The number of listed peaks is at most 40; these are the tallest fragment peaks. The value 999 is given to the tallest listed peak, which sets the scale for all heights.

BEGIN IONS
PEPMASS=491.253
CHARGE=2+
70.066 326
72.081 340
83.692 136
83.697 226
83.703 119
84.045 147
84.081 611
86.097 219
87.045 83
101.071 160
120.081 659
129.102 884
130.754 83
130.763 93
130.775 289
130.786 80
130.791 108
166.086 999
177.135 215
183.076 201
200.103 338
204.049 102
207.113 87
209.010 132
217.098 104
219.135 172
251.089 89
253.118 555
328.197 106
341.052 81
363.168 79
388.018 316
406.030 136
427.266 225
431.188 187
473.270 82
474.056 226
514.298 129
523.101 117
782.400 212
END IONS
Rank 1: AQKVSSQSF
Assignment confidence: 99%
PTMs: none
Monoisotopic mass: 980.4927 Da
Intensity explained: 50%
From protein: ADP-ribosylation factor GTPase-activating protein 2 (ARFGAP2, Q8N6H7)
Protein positions: 233-241
Species: Homo sapiens
Observed mass: 980.491 Da
Annotated peaks:
166.086,y(1)
120.081,imm(F)
84.081,imm(K-NH3)
253.118,y(2)
72.081,imm(V)
200.103,b(2)
427.266,b(4)
782.400,y(7)
183.076,b(2)-NH3
101.071,imm(Q)
84.045,imm(Q-NH3)
514.298,b(5)
328.197,b(3)
363.168,y(3)-H2O

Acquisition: The biological source of the sample is Homo sapiens. The sample: material: leukemic blasts; clinical group: acute myeloid leukemia; extract: MHC class I peptides. Note that the peptides were measured with no protease digestion. Measurements were performed with Q Exactive HF as the instrument.